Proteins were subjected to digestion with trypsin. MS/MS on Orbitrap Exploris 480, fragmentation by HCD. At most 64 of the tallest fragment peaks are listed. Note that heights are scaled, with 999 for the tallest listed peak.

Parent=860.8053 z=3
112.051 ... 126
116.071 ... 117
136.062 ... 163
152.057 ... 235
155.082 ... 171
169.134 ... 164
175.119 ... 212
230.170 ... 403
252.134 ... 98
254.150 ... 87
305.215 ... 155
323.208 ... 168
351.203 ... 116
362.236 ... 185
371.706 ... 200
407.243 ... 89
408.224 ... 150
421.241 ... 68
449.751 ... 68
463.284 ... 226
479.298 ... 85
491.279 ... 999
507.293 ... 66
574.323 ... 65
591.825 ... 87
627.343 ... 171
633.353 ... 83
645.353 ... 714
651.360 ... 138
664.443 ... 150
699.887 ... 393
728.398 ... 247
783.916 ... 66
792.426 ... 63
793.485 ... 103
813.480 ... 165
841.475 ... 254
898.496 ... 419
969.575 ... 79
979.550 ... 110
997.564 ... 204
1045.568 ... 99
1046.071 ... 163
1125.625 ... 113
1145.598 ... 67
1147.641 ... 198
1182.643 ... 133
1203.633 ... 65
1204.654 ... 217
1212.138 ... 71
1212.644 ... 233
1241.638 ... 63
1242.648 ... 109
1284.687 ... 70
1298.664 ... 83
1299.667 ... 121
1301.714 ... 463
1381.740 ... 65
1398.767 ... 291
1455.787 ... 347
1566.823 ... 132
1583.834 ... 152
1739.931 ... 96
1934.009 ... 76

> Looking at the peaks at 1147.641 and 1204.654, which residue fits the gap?
Gap 57.013: glycine (G), residue mass 57.021.

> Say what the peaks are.
- 175.119: y1
- 664.443: y3
- 793.485: y4
- 979.550: y6
- 1147.641: y8
- 574.323: y8++
- 1204.654: y9
- 1301.714: y10
- 651.360: y10++
- 1398.767: y11
- 699.887: y11++
- 1455.787: y12
- 728.398: y12++
- 1583.834: y13
- 792.426: y13++
- 1739.931: y15
- 1045.568: y19++
- 362.236: b1
- 491.279: b2
- 645.353: b4
- 841.475: b6
- 898.496: b7
- 997.564: b8
- 1125.625: b9
- 1182.643: b10
- 1284.687: y10-NH3
- 1381.740: y11-NH3
- 1566.823: y13-NH3
- 783.916: y13-NH3++
- 627.343: b4-H2O
- 463.284: a2
- 813.480: a6
- 969.575: a8
- 155.082: int PG
- 252.134: int PGP
- 254.150: int GPV
- 351.203: int PGPV
- 408.224: int PGPVG
- 507.293: int PGPVGV
- 305.215: intact tag
- 1046.071: y19++ isotope

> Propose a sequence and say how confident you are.
(tmtpro)-GEPGPVGVQGPPGPAGEEGK(tmtpro)R (very strong, 99%)

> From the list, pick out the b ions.
b1, b2, b4, b6, b7, b8, b9 and b10.

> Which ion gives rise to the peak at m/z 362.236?
The peak at m/z 362.236 is b1: the first residue (G), charge 1+.

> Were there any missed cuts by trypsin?
1, namely after K20.